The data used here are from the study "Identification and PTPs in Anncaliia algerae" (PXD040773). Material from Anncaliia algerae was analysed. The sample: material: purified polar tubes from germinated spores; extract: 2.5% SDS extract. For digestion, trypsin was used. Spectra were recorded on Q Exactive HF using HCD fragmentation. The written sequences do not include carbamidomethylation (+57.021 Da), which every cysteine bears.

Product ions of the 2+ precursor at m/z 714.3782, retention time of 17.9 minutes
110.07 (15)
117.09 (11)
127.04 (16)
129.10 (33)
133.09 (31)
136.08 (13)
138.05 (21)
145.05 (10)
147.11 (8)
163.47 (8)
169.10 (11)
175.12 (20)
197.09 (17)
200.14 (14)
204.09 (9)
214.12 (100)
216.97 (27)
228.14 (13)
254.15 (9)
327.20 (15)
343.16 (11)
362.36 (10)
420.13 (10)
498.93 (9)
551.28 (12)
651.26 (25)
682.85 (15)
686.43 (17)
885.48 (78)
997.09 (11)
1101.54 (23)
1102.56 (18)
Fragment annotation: 175.12 = y1; 197.09 = b2-NH3; 200.14 = int. NI-CO; 214.12 = b2; 228.14 = int. NI; 327.20 = b3; 551.28 = y9²⁺; 885.48 = y7
Suggested sequence: VNITDPEELNKR
Probability: 90%
Modifications: none; Molecular formula: C60H102N18O22; Theoretical neutral mass: 1426.7416 Da; Error: +0.2 ppm; From protein: Tr-type G domain-containing protein (H312_02492, A0A059EYL3); Protein positions: 403-414; Neutral mass: 1426.742 Da